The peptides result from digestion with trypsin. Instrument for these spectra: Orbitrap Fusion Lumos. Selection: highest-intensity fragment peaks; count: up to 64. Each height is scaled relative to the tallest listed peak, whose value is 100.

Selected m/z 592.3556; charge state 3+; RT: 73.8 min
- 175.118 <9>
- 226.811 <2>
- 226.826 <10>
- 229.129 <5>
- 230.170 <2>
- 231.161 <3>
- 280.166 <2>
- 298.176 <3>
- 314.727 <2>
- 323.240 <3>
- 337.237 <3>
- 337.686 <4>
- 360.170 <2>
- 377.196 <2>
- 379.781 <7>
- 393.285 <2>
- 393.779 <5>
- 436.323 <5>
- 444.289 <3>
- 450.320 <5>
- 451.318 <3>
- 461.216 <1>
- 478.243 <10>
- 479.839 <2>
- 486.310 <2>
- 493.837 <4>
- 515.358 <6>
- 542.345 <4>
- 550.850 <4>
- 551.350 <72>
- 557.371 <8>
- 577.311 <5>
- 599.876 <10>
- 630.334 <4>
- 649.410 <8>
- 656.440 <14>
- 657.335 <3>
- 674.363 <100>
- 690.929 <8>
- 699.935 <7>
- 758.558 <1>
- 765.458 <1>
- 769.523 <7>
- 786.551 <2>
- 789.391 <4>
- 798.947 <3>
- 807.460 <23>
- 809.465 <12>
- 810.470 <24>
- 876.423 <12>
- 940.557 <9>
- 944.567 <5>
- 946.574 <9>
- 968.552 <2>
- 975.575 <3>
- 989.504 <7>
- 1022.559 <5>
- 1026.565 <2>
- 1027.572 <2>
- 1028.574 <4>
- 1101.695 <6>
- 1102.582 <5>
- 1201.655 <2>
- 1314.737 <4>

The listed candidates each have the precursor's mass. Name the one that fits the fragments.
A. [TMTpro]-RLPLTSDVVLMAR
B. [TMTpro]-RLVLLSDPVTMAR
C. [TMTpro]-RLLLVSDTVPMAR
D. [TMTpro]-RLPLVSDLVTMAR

B, i.e. [TMTpro]-RLVLLSDPVTMAR.

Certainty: 99%
What each peak is: 175.118 y1; 377.196 y3; 478.243 y4; 577.311 y5; 674.363 y6; 337.686 y6(2+); 789.391 y7; 876.423 y8; 989.504 y9; 1102.582 y10; 1201.655 y11; 1314.737 y12; 231.161 b1(2+); 337.237 b3(2+); 786.551 b4; 393.779 b4(2+); 450.320 b5(2+); 493.837 b6(2+); 1101.695 b7; 551.350 b7(2+); 599.876 b8(2+); 649.410 b9(2+); 699.935 b10(2+); 765.458 b11(2+); 229.129 y2-17; 360.170 y3-17; 461.216 y4-17; 657.335 y6-17; 557.371 b2-17; 656.440 b3-17; 769.523 b4-17; 542.345 b7-18(2+); 690.929 b10-18(2+); 758.558 a4; 280.166 internal PVT-18; 298.176 internal PVT